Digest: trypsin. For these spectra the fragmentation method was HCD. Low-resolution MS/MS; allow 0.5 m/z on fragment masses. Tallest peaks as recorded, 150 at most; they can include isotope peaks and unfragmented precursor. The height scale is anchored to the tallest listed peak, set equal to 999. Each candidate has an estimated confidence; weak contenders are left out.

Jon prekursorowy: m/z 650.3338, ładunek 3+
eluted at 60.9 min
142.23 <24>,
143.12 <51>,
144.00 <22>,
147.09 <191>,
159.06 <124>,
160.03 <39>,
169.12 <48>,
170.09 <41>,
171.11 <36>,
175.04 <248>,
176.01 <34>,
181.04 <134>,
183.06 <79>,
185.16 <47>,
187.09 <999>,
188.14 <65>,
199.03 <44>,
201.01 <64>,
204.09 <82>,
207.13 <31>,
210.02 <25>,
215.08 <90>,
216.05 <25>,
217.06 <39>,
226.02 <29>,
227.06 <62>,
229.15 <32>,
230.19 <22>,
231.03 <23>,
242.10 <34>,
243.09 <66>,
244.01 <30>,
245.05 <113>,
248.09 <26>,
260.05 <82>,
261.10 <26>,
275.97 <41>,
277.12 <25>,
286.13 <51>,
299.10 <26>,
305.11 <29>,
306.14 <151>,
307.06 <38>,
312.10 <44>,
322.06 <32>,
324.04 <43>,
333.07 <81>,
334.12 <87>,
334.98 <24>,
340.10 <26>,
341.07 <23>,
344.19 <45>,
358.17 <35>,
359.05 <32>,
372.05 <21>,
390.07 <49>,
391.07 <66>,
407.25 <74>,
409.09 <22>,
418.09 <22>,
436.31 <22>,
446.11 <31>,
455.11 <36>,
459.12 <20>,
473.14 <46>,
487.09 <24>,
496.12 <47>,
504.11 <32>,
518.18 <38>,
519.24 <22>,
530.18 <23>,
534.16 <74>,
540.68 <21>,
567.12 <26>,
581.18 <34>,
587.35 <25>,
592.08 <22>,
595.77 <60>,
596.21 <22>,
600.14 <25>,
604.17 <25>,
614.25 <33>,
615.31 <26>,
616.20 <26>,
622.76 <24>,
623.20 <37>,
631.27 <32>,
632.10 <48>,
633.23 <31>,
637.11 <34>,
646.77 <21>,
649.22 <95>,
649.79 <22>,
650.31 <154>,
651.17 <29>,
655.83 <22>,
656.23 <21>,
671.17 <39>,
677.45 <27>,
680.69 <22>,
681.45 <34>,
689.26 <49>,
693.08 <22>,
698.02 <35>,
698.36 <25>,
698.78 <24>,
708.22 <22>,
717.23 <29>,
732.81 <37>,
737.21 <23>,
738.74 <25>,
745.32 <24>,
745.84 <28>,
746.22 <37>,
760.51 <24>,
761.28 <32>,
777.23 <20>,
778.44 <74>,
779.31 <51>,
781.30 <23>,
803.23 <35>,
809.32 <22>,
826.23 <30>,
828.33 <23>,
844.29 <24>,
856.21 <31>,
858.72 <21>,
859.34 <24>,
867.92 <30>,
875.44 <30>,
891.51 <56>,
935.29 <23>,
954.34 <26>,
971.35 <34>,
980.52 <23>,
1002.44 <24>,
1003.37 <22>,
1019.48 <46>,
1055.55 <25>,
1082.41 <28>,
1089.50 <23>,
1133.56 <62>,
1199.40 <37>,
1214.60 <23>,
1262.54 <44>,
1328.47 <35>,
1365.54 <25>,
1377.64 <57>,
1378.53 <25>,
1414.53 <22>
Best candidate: TIEDLDENQLKNEFLK [confident]
Modifications: none
Calculated mass: 1947.9789 Da
Share of listed intensity explained: 26%
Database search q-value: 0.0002
Precursor neutral mass: 1947.980 Da
Fragment ions: 187.09 a2, 147.09 y1, 215.08 b2, 260.05 y2, 204.09 y3^2, 407.25 y3, 778.44 y6, 1133.56 y9, 1377.64 y11, 891.51 y7, 1019.48 y8, 344.19 b3, 1378.53 y11 M+1, 459.12 b4